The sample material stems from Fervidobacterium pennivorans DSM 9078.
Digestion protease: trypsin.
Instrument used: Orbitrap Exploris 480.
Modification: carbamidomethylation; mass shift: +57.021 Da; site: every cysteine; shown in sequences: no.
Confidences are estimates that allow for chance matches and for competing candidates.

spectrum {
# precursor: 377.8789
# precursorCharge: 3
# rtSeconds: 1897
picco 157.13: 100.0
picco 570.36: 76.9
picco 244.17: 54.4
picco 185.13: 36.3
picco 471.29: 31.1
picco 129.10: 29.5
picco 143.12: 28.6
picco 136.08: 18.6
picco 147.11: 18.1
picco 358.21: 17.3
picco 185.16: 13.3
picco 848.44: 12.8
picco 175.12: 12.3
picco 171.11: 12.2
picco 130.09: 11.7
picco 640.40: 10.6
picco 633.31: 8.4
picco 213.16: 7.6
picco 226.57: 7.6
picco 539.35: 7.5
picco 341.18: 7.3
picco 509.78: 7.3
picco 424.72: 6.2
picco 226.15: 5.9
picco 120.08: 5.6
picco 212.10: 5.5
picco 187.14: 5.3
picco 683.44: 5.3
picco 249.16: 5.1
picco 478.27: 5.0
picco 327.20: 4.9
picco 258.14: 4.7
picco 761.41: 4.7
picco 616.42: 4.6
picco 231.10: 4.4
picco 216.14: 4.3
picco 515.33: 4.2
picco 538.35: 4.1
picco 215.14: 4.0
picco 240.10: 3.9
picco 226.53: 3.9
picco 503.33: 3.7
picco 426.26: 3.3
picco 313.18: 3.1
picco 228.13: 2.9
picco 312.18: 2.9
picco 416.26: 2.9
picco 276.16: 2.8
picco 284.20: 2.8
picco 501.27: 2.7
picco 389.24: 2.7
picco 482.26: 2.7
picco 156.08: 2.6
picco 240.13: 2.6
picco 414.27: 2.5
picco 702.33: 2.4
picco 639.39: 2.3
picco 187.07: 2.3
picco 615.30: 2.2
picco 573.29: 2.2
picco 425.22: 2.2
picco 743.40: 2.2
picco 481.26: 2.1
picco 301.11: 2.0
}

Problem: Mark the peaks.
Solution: {"147.11": "y(1)", "276.16": "y(2)", "389.24": "y(3)", "633.31": "y(5)", "761.41": "y(6)", "848.44": "y(7)", "424.72": "y(7)^2+", "481.26": "y(8)^2+", "509.78": "y(9)^2+", "171.11": "b(2)", "284.20": "b(3)", "743.40": "b(7)", "129.10": "y(1)-18", "130.09": "y(1)-17", "258.14": "y(2)-18", "615.30": "y(5)-18", "501.27": "y(9)-17^2+", "143.12": "a(2)"}

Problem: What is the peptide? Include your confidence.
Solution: LGLSKDELEK - confident, 99%
Likely interfering peptide: ALVLNPK, 2+, precursor 377.74. Ions: b(2) 185.13, y(2) 244.17, y(3) 358.21, y(4) 471.29, y(5) 570.36, y(6) 683.44